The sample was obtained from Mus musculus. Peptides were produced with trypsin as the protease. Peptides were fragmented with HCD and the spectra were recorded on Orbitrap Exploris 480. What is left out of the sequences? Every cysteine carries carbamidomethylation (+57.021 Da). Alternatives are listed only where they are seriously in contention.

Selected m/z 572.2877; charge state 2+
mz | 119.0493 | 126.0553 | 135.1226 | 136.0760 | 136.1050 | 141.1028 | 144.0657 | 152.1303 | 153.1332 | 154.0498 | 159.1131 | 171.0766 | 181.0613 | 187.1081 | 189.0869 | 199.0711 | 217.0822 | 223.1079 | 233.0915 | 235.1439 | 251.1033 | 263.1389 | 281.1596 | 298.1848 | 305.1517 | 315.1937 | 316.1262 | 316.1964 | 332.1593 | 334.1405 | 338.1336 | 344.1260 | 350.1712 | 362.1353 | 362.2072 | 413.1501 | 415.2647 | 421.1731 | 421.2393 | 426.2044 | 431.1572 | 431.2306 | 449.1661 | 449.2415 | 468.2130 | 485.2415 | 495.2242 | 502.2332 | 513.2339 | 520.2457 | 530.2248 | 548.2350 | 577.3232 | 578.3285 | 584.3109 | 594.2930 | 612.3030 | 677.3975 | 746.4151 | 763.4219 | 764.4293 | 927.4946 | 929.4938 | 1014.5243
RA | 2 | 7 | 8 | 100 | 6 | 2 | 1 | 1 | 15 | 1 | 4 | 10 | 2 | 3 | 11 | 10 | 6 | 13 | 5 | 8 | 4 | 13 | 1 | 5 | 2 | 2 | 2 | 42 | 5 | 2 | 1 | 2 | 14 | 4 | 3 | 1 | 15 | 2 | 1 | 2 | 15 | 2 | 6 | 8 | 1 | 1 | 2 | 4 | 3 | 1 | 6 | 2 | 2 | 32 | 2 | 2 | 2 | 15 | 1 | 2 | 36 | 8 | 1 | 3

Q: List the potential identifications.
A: ESYSVYVYK(+6.02)
Conf.: high, 99%
Lower-ranked matches: none

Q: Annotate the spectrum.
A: 136.0760 (imm(Y)), 316.1964 (y2), 764.4293 (y6), 578.3285 (y4), 415.2647 (y3), 153.1332 (y1), 677.3975 (y5), 350.1712 (int YSV), 223.1079 (int SY-CO), 263.1389 (int VY), 189.0869 (a2), 199.0711 (b2-H2O), 135.1226 (y1-H2O), 927.4946 (y7), 235.1439 (int VY-CO), 449.2415 (int SVYV), 449.1661 (b4-H2O), 217.0822 (b2), 136.1050 (y1-NH3), 233.0915 (int SY-H2O), 332.1593 (int YSV-H2O), 298.1848 (y2-H2O), 159.1131 (int SV-CO), 251.1033 (int SY), 362.1353 (b3-H2O), 513.2339 (int YSVY), 1014.5243 (y8), 362.2072 (int VYV), 187.1081 (int SV), 548.2350 (b5-H2O), 426.2044 (int YVY), 746.4151 (y6-H2O), 338.1336 (int SYS)

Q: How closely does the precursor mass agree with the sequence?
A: Calculated m/z: 572.2868; error: +1.5 ppm.